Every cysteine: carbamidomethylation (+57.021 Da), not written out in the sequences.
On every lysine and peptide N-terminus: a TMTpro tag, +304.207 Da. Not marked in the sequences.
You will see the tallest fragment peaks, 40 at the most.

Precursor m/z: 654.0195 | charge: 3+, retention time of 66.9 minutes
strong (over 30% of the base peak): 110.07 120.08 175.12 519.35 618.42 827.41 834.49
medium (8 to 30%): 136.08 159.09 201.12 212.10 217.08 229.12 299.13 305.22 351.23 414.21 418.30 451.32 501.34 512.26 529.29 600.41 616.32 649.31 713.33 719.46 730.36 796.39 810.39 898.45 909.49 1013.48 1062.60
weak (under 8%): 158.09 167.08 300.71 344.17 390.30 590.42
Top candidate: LTVTDLDAPNSPAWR - secure
Modifications: only the fixed ones | Formula: C81[13C]7H139N21[15N]2O27 | Monoisotopic mass: 1959.0386 Da | Error: -1.0 ppm | Share of listed intensity explained: 80% | Backbone bonds with an ion: 12 of 14 | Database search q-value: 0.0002 | Neutral mass: 1959.037 Da | Residues the ladder does not order: P12-W14
Peak identities: {"175.12": "y1 +R", "529.29": "y4 +PAW", "616.32": "y5 +S", "730.36": "y6 +N", "827.41": "y7 +P", "414.21": "y7^2", "898.45": "y8 +A", "1013.48": "y9 +D", "418.30": "b1 +L", "519.35": "b2 +T", "618.42": "b3 +V", "719.46": "b4 +T", "834.49": "b5 +D", "1062.60": "b7 +LD", "158.09": "y1-NH3", "344.17": "y2-NH3", "512.26": "y4-NH3", "713.33": "y6-NH3", "810.39": "y7-NH3", "501.34": "b2-H2O", "600.41": "b3-H2O", "390.30": "a1", "590.42": "a3", "201.12": "internal-TV", "212.10": "internal-PN", "217.08": "internal-TD", "229.12": "internal-DL", "299.13": "internal-PNS", "159.09": "imm(W)", "305.22": "intact tag"}

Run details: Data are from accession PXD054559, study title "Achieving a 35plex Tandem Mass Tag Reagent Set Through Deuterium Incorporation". Taxon: Homo sapiens. Proteins were proteolysed with trypsin. Fragmentation technique: HCD.